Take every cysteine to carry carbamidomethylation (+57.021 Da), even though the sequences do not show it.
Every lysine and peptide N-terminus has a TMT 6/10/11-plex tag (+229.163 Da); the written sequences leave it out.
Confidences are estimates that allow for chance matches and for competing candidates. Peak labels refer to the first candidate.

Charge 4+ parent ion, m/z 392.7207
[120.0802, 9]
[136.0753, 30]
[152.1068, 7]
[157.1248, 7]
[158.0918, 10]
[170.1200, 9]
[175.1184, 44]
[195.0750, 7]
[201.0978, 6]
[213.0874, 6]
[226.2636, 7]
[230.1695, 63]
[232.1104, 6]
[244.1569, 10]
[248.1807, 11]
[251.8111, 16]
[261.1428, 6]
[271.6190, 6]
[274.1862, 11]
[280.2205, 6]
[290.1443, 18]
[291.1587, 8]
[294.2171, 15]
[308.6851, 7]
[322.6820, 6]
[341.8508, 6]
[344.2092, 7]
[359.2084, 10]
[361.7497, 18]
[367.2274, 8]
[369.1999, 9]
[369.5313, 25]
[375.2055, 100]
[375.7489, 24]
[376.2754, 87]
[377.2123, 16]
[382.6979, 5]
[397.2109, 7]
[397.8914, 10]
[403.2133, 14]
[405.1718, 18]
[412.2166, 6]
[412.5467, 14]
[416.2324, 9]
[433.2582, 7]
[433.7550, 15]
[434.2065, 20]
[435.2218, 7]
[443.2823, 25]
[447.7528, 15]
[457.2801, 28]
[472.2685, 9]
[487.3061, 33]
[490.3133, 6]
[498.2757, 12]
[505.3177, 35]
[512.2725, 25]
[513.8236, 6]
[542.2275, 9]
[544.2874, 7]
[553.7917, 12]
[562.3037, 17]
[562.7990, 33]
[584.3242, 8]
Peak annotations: 175.1184: y1 +R | 290.1443: y2 +D | 405.1718: y3 +D | 542.2275: y4 +H | 271.6190: y4++ | 294.2171: b1++ +K | 375.7489: b2++ +Y | 457.2801: b3++ +Y | 513.8236: b4++ +L | 158.0918: y1-NH3 | 136.0753: Imm-Y | 230.1695: cleaved tag
Shortlist:
* KYYLHDDR (99%)
Chemical formula: C66[13C]8H112N16[15N]2O19
Precursor error: -1.5 ppm
Share of listed intensity explained: 26%
Bond coverage: 7 of 7
Taxon: Homo sapiens
Precursor neutral mass: 1566.854 Da

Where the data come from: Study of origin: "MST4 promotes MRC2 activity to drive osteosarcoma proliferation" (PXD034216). The sample is from Homo sapiens. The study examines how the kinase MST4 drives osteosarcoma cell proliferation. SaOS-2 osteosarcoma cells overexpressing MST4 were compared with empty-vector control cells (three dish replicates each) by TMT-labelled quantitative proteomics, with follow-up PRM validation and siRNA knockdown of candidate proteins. The sample was digested using trypsin. Acquisition: HCD on Orbitrap Fusion.